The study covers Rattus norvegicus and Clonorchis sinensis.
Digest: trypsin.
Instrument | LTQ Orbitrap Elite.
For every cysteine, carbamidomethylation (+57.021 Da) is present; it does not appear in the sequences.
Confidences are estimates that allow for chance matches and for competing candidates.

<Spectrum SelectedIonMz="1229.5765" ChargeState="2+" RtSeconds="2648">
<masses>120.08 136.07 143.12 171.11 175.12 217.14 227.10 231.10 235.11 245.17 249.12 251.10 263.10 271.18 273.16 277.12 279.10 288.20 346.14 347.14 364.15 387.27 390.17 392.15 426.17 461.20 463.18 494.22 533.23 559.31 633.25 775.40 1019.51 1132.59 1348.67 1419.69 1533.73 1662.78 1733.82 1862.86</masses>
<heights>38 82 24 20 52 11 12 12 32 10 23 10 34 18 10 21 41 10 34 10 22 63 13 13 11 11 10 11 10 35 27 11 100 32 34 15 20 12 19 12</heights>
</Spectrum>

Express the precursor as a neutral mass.
With 1.00728 as the proton mass, (m/z − 1.00728) × 2 = 2457.138 Da.

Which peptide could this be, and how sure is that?
GLYDFEAENASELPFSEGDVIR
Match confidence: 99%
Runners-up: none in contention

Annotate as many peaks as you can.
120.08: Imm-F
136.07: Imm-Y
143.12: a2
171.11: b2
175.12: y1
235.11: int FS
249.12: int FE-CO
263.10: int DF
271.18: y2-NH3
277.12: int FE
279.10: int YD
288.20: y2
346.14: int FSE-H2O
364.15: int FSE
387.27: y3
426.17: int YDF
463.18: int DFEA
559.31: y5
633.25: int PFSEGD
775.40: y7
1019.51: y9
1132.59: y10
1348.67: y12
1419.69: y13
1533.73: y14
1662.78: y15
1733.82: y16
1862.86: y17

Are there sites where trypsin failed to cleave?
Missed cleavages: none.

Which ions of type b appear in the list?
b2.